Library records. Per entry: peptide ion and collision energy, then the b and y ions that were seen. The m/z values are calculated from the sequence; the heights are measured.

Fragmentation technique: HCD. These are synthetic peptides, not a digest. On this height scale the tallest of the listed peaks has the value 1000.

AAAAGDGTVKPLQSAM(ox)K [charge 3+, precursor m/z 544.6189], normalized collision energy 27
745.39 | 1000 = y15^2
674.35 | 606 = y13^2
709.87 | 575 = y14^2
143.08 | 398 = b2
214.12 | 198 = b3
588.33 | 154 = y11^2
780.91 | 110 = y16^2
790.41 | 108 = y7
645.84 | 77 = y12^2
285.16 | 46 = b4
918.51 | 34 = y8
452.22 | 22 = y4
294.15 | 19 = y2
395.71 | 18 = y7^2
459.76 | 18 = y8^2
147.11 | 15 = y1
509.29 | 13 = y9^2
559.82 | 13 = y10^2
1017.58 | 10 = y9
580.28 | 10 = y5
365.19 | 9 = y3
342.18 | 7 = b5
457.20 | 6 = b6
693.36 | 4 = y6
1175.65 | 3 = y11
669.85 | 3 = b15^2
1118.62 | 2 = y10

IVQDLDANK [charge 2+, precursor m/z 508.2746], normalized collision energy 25
803.39 | 1000 = y7
213.16 | 416 = b2
675.33 | 301 = y6
902.46 | 214 = y8
402.20 | 191 = y7^2
451.73 | 142 = y8^2
560.30 | 81 = y5
447.22 | 76 = y4
341.22 | 74 = b3
332.19 | 58 = y3
456.25 | 25 = b4
261.16 | 23 = y2
147.11 | 17 = y1
569.33 | 12 = b5
684.36 | 11 = b6

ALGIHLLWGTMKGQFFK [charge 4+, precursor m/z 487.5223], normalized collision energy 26
588.32 | 1000 = y15^3
626.01 | 257 = y16^3
185.13 | 226 = b2
531.62 | 188 = y13^3
671.85 | 110 = y11^2
728.39 | 90 = y12^2
615.31 | 80 = y10^2
796.92 | 72 = y13^2
147.11 | 67 = y1
522.27 | 52 = y9^2
410.54 | 39 = y10^3
569.31 | 34 = y4
569.31 | 34 = y14^3
294.18 | 33 = y2

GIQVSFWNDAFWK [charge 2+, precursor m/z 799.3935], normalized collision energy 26
299.17 | 1000 = b3
1200.55 | 918 = y9
966.45 | 486 = y7
1299.62 | 397 = y10
1113.52 | 396 = y8
780.37 | 239 = y6
398.24 | 237 = b4
714.34 | 179 = y11^2
333.19 | 176 = y2
171.11 | 171 = b2
485.27 | 147 = b5
480.26 | 130 = y3
147.11 | 89 = y1
666.32 | 74 = y5
551.30 | 70 = y4
632.34 | 45 = b6
818.42 | 37 = b7
1427.67 | 36 = y11
1265.59 | 24 = b11
1118.53 | 21 = b10
557.26 | 20 = y8^2
600.78 | 15 = y9^2
1451.67 | 14 = b12
650.31 | 9 = y10^2
1047.49 | 7 = b9
483.73 | 6 = y7^2
770.88 | 4 = y12^2

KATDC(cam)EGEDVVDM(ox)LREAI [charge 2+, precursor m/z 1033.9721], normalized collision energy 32
416.21 | 1000 = b4
748.40 | 655 = y6
1006.38 | 438 = b9
863.43 | 410 = y7
200.14 | 345 = b2
962.50 | 333 = y8
488.28 | 331 = y4
705.29 | 330 = b6
1061.57 | 326 = y9
301.19 | 305 = b3
1319.54 | 271 = b12
1362.66 | 232 = y12
891.35 | 190 = b8
576.24 | 181 = b5
601.37 | 164 = y5
1204.52 | 146 = b11
1176.59 | 143 = y10
968.42 | 141 = b17^2